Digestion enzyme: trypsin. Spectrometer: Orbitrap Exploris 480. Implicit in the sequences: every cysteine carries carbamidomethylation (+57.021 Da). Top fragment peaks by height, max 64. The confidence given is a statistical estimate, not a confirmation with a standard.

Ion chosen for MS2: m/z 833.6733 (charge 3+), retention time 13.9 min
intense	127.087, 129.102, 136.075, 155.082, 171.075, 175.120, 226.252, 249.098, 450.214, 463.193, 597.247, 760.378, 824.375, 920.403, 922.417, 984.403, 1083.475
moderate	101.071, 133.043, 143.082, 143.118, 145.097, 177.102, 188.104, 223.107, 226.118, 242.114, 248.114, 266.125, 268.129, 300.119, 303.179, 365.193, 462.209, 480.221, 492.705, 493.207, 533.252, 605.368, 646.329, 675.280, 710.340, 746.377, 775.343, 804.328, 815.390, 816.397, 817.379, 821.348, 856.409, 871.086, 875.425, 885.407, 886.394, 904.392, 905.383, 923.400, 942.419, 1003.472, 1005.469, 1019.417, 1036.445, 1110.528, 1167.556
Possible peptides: {"QHVDPDETGGNDSYCNLM[+15.9949]M[+15.9949]QR": 0.99}
Formula: C98H151N31O40S3
Calculated monoisotopic mass: 2497.9897 Da
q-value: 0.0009
Precursor neutral mass: 2497.998 Da
Order taken from the database: Q1-H2, P5-E7, T8-G10, D12-Y14
Fragment assignments: 136.075 = imm Y, 824.375 = y6, 984.403 = y7, 463.193 = b4-NH3, 760.378 = y6-CH4SO, 920.403 = y7-CH4SO, 175.120 = y1, 597.247 = y4, 249.098 = b2-NH3, 1083.475 = y8-CH4SO, 450.214 = y3, 710.340 = y5, 533.252 = y4-CH4SO, 462.209 = b4-H2O, 821.348 = b7, 804.328 = b7-NH3, 1019.417 = b10-NH3, 904.392 = b8-H2O, 133.043 = imm C(cam), 1036.445 = b10, 480.221 = b4, 493.207 = y7^2+i, 248.114 = b2-H2O, 303.179 = y2, 266.125 = b2, 492.705 = y7^2, 675.280 = y10^2, 365.193 = b3, 101.071 = a1